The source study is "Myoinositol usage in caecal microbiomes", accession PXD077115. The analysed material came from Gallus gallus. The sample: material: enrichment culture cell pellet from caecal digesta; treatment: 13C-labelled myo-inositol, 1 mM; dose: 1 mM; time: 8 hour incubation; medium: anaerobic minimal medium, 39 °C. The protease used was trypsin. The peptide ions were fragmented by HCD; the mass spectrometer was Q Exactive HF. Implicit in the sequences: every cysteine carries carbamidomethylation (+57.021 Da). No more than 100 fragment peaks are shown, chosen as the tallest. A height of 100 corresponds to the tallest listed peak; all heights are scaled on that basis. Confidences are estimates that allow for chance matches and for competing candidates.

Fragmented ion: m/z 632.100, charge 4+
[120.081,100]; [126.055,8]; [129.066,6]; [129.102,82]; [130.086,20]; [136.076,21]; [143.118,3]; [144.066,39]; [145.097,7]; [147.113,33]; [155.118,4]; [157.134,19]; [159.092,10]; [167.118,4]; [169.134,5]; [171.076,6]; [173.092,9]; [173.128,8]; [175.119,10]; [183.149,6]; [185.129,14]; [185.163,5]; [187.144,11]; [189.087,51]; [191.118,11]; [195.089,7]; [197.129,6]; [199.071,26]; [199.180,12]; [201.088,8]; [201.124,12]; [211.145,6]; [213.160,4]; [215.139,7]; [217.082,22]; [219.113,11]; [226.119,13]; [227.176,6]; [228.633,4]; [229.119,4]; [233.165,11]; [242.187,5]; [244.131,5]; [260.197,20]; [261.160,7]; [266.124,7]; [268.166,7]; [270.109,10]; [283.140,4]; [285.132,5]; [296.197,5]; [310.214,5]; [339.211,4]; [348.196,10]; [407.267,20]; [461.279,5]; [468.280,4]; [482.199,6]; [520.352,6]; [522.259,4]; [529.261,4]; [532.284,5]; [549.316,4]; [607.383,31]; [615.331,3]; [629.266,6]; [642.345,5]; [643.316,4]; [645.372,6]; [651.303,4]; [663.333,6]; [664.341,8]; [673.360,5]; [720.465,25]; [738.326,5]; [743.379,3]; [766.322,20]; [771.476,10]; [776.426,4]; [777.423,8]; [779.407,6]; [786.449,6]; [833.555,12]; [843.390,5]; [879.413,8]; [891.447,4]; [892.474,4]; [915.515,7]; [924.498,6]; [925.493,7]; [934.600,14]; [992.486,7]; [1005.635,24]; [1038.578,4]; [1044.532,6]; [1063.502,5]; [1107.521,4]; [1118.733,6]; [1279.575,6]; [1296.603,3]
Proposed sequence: DTAGHFHLIDGDKIATLISIFLK (firm)
Molecular formula: C117H185N29O33
Calculated monoisotopic mass: 2524.3690 Da
Intensity explained: 66%
Cleavages seen: 18 of 22
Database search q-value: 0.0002
Source protein: Phosphoacetylglucosamine mutase (PGM3, A0A8V0X823)
Position in protein: 318-340
Peaks accounted for:
120.08: imm(F)
129.07: internal AG
129.10: y1-H2O
130.09: y1-NH3
145.10: internal TA-CO
147.11: y1
157.13: internal IA-CO
173.09: internal TA
173.13: internal IS-CO
185.13: internal IA
187.14: internal TL-CO
189.09: a2
195.09: internal GH
197.13: internal TL-H2O
199.07: b2-H2O
199.18: internal LI-CO
201.12: internal IS
215.14: internal TL
217.08: b2
227.18: internal LI
229.12: internal ID
233.17: internal IF-CO
242.19: y2-H2O
244.13: internal DK
260.20: y2
261.16: internal IF
266.12: internal AGH
270.11: b3-H2O
407.27: y3
461.28: internal ISIF
482.20: b5
520.35: y4
607.38: y5
629.27: b6
720.47: y6
766.32: b7
833.56: y7
879.41: b8
934.60: y8
992.49: b9
1005.64: y9
1107.52: b10
1118.73: y10
1279.58: b12